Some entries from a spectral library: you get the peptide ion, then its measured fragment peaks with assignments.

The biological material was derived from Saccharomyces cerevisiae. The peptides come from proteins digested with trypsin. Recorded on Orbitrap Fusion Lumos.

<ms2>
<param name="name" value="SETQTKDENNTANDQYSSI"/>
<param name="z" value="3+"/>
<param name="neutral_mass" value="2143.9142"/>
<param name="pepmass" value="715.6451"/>
<productMz>129.1016 132.1013 136.0755 147.0759 147.1123 157.0967 173.1277 175.0708 178.2676 189.0870 196.2675 202.0817 203.1015 217.0817 219.1334 229.0924 230.0768 244.0926 277.1174 306.1655 574.7483 607.2532 615.7650 667.2783 688.3432 736.3832 765.8200 774.8278 790.3431 813.3108 830.3436 838.8510 919.3940 1033.4362 1034.4481 1127.4916 1147.4763 1216.4629 1248.5482 1319.5569</productMz>
<relInt>439 383 570 220 153 149 288 308 517 207 136 134 139 536 1000 164 146 159 189 159 137 284 159 136 153 316 142 377 143 151 167 166 202 164 186 149 204 155 157 163</relInt>
<assignment>"" "y1" "immonium Y" "internal SS-CO" "" "" "" "internal SS" "" "a2" "" "internal ND-CO" "" "b2" "y2" "internal NN" "internal ND" "internal EN" "" "y3" "" "" "b11-H2O++" "" "" "" "b14-H2O++" "b14++" "b7" "" "b15-NH3++" "b15++" "b8" "b9" "b9 M+1" "" "b10" "" "b11" "b12"</assignment>
</ms2>
Estimated probability: 0.99

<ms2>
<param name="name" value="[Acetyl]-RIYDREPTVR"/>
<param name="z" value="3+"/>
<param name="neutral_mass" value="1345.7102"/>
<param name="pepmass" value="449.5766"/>
<productMz>129.1022 130.0863 147.1122 175.1188 181.1335 239.1385 260.1963 340.7256 361.0254 363.0230 379.2188 389.2517 403.2491 415.2194 424.2241 429.2250 429.8940 430.3027 435.2867 437.8980 438.2247 443.9041 472.2871 495.3096 518.2640 537.2719 539.3062 543.3868 544.8434 546.8602 572.8097 574.8063 586.8049 590.2921 601.3301 623.4119 644.3386 644.8383 833.5239 946.6053</productMz>
<relInt>313 277 371 535 312 245 189 334 482 793 741 158 360 199 194 183 336 174 286 241 223 513 795 383 1000 286 187 327 322 451 277 562 198 476 184 296 162 169 206 233</relInt>
<assignment>"" "" "" "y1" "" "" "" "" "" "" "y6++" "" "" "" "" "" "" "" "" "" "b6++" "precursor-NH3+++" "y4" "" "y8++" "b8++" "" "" "" "" "" "y9++" "b9++" "b4" "y5" "" "" "" "" ""</assignment>
</ms2>
Estimated probability: 0.85